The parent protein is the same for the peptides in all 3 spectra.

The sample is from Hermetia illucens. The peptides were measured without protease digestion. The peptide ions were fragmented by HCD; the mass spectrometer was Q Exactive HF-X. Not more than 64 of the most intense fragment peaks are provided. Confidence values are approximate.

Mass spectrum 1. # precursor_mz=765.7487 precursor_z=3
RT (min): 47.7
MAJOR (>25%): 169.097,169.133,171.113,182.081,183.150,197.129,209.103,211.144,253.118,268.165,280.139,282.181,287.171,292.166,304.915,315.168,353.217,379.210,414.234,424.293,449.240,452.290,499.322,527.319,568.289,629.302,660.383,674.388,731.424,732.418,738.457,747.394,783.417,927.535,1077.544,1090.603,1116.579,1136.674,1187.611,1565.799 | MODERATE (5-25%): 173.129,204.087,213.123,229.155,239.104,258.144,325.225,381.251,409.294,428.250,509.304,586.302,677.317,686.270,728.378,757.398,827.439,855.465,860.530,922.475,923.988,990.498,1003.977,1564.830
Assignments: y1 +Y 182.081, y2 +A 253.118, y4 +PV 449.240, y5 +H 586.302, y7 +AA 728.378, y8 +V 827.439, y9 +Y 990.498, y10 +S 1077.544, y14 1564.830, y17^2 +AHA 922.475, b2 +AP 169.097, b3 +L 282.181, b4 +A 353.217, b5 +V 452.290, b7 +AH 660.383, b8 +A 731.424, b10 +PV 927.535, b11 +Y 1090.603, b17^2 855.465, b18^2 +H 923.988, y11-18 1187.611, a4 325.225, a5 424.293, APV internal 268.165, AHA internal 280.139, AVAH internal 379.210, PLAV internal 381.251
Proposed peptide: APLAVAHAPVYKSYVAAHPVAY
Assignment confidence: 99%

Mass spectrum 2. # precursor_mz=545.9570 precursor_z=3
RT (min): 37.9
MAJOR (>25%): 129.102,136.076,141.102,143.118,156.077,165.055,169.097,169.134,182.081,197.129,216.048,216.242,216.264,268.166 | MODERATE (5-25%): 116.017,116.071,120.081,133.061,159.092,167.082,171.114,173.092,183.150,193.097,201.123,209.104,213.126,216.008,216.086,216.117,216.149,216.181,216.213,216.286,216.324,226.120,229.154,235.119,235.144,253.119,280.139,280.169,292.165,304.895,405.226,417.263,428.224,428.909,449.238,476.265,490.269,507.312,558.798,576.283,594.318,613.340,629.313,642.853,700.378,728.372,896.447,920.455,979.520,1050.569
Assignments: y1 +Y 182.081, y2 +A 253.119, y4 +PV 449.238, y7 +AAH 728.372, b2 +AP 169.097, b3 +V 268.166, b5^2 +YK 280.169, b9 979.520, b9^2 490.269, b10 +A 1050.569, b11^2 +H 594.318, b12^2 +P 642.853, a2 141.102, AAH internal 280.139, AHPV internal 405.226, imm(Y) 136.076
Proposed peptide: APVYKSYVAAHPVAY
Assignment confidence: 99%

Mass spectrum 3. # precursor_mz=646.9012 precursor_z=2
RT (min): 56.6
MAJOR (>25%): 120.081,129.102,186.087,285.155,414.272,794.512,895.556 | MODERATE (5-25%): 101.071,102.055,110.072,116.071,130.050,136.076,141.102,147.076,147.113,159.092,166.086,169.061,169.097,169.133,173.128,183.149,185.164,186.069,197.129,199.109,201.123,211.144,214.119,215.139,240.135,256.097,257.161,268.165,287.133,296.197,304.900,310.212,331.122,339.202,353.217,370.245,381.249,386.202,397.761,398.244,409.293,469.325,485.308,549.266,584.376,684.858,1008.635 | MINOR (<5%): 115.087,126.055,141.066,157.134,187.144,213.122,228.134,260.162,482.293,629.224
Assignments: y1 +K 147.113, y4 +PAV 414.272, y5 +A 485.308, y6 +V 584.376, y8 +PI 794.512, y8^2 397.761, y9 +T 895.556, y10 +I 1008.635, b2 +AN 186.087, b3 +V 285.155, b4 +I 398.244, y1-18 129.102, b2-17 169.061, a3 257.161, a4 370.245, AP-28 internal 141.102, AP internal 169.097, PI-28 internal 183.149, IT-28 internal 187.144, IT-18 internal 197.129, TP internal 199.109, PI internal 211.144, NV internal 214.119, IT internal 215.139, APA internal 240.135, VAP internal 268.165, PIV internal 310.212, VAPA internal 339.202, PIVA internal 381.249
Proposed peptide: ANVITPIVAPAVK
Assignment confidence: 99%

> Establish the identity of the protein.
Uncharacterized protein (HERILL_LOCUS5729, A0A7R8YRH1).

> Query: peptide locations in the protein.
ANVITPIVAPAVK (72-84), APLAVAHAPVYKSYVAAHPVAY (130-151), APVYKSYVAAHPVAY (137-151).

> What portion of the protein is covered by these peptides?
35 of 159 residues covered (22%).